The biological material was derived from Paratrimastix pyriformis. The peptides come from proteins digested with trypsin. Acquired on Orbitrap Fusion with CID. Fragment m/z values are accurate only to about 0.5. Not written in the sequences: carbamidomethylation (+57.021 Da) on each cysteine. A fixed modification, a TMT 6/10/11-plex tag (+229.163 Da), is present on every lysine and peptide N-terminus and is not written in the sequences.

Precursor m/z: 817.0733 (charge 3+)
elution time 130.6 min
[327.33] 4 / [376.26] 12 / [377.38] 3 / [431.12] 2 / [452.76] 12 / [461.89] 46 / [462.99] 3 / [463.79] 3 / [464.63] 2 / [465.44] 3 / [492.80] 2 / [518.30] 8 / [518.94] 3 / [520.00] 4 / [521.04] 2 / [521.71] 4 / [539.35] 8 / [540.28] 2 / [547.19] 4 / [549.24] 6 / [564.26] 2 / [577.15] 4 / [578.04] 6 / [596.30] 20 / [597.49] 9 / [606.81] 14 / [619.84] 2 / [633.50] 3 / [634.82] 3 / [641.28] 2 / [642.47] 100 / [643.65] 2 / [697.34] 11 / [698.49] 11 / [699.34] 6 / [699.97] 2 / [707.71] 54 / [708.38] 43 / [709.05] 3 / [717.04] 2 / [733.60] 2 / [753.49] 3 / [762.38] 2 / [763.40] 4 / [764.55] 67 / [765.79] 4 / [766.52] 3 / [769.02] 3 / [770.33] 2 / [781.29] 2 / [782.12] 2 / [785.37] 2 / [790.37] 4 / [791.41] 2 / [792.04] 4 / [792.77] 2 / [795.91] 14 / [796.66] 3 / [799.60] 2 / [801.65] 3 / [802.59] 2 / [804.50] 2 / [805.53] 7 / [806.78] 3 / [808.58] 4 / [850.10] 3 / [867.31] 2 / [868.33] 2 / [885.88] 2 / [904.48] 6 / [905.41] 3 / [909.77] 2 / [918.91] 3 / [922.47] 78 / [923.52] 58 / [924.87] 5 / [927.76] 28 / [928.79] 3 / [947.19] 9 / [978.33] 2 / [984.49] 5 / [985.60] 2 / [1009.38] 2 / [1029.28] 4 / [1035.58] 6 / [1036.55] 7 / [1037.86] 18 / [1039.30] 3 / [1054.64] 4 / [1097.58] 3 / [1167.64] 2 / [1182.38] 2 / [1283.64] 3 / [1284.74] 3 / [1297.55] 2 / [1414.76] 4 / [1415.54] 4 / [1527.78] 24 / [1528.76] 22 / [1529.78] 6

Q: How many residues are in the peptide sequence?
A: Number of residues: 17.

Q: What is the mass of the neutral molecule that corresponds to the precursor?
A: Using (m/z − 1.00728) × 3, the mass is 2448.198 Da.

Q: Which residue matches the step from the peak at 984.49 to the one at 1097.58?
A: The spacing of 113.09 matches leucine or isoleucine (L/I), whose residue mass is 113.08.

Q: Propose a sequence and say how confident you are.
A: YMSDEEIDAMLPQTGYK [confident]

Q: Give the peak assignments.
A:
b9++	642.47
y6+	922.47
b11++	764.55
y6+ isotope	923.52
b10++	707.71
y6++	461.89
b14++	927.76
b11+	1527.78
b11+ isotope	1528.76
y3+	596.30
b16++	1037.86
b8++	606.81
y1+	376.26
y4+	697.34
b15-H2O++	947.19
y3+ isotope	597.49
y7++	518.30
y2+	539.35
y6-H2O+	904.48
y7+	1035.58
b6+	984.49
b9+	1283.64
b9+ isotope	1284.74
y6-H2O+ isotope	905.41
b7+	1097.58
y1+ isotope	377.38
y2+ isotope	540.28
b6+ isotope	985.60
y11++	733.60

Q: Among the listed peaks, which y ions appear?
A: y1, y2, y3, y4, y6, y7 and y11.